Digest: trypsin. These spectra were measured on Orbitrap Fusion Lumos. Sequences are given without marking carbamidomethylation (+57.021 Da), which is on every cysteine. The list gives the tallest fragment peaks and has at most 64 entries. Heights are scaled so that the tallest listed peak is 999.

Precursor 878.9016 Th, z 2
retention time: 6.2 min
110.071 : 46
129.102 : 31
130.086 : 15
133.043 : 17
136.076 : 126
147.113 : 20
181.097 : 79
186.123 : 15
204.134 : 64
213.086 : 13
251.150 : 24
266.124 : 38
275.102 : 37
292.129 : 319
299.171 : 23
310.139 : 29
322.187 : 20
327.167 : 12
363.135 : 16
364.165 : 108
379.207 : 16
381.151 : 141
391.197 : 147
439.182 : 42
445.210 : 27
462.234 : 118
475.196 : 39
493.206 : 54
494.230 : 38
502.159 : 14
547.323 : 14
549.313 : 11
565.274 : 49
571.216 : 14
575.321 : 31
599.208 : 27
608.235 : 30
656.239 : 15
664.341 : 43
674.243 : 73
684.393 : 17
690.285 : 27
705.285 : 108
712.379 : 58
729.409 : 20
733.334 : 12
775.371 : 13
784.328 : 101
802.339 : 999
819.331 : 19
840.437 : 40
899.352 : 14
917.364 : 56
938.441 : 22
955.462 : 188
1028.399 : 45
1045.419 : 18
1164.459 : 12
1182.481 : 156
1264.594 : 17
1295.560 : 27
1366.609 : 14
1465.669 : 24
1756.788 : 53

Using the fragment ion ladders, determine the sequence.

Converting the precursor at m/z 878.9016 (2+) to neutral mass gives 1755.789 Da.

y series, C-terminal residue first, counted from water plus a proton (19.018):
y1 147.113: +128.095 = K
y2 204.134: +57.021 = G
y3 364.165: +160.031 = C(+57.02)
y4 493.206: +129.041 = E
y5 608.235: +115.029 = D
y6 705.285: +97.050 = P
y7 802.339: +97.054 = P
y8 917.364: +115.025 = D
y9 1045.419: +128.055 = Q
y10 1182.481: +137.062 = H
y11 1295.560: +113.079 = L/I
y12 1366.609: +71.049 = A
y13 1465.669: +99.060 = V
What remains between the final y ion and the whole peptide (MH+)? 291.13 = a gap that may be Q + Y (this step gives no order)

Here is the b series, read from the N-terminus and starting from a proton (1.007):
b2 292.129: +291.122 = a gap that may be Q + Y (this step gives no order)
b3 391.197: +99.068 = V
b4 462.234: +71.037 = A
b5 575.321: +113.087 = L/I
b6 712.379: +137.058 = H
b7 840.437: +128.058 = Q
b8 955.462: +115.025 = D
b 1264.594: +309.132 = a stretch of undetermined residues

Reading, N- to C-terminus: <gap 291.122>VALHQDPPDECGK (unresolved stretches are given as masses). L is written for L/I.

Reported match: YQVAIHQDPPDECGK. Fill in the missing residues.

YQ accounts for the 291.122 gap (calc. 291.122).
The peptide's calculated mass is 1755.789 Da.

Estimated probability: 0.99
Marked peaks: 147.113 = y(1); 204.134 = y(2); 364.165 = y(3); 493.206 = y(4); 608.235 = y(5); 705.285 = y(6); 802.339 = y(7); 917.364 = y(8); 1045.419 = y(9); 1182.481 = y(10); 1295.560 = y(11); 1366.609 = y(12); 1465.669 = y(13); 733.334 = y(13)++; 292.129 = b(2); 391.197 = b(3); 462.234 = b(4); 575.321 = b(5); 712.379 = b(6); 840.437 = b(7); 955.462 = b(8); 1264.594 = b(11); 129.102 = y(1)-H2O; 130.086 = y(1)-NH3; 186.123 = y(2)-H2O; 475.196 = y(4)-H2O; 784.328 = y(7)-H2O; 899.352 = y(8)-H2O; 1028.399 = y(9)-NH3; 1164.459 = y(10)-H2O; 275.102 = b(2)-NH3; 445.210 = b(4)-NH3; 938.441 = b(8)-NH3; 547.323 = a(5); 1756.788 = parent; 213.086 = DP internal; 251.150 = IH internal; 266.124 = HQ internal; 299.171 = QVA internal; 310.139 = DPP internal; 322.187 = AIH internal; 379.207 = IHQ internal; 381.151 = HQD internal; 439.182 = PPDE internal; 502.159 = PDEC internal; 599.208 = PPDEC internal; 110.071 = imm(H); 133.043 = imm(C(cam)); 136.076 = imm(Y)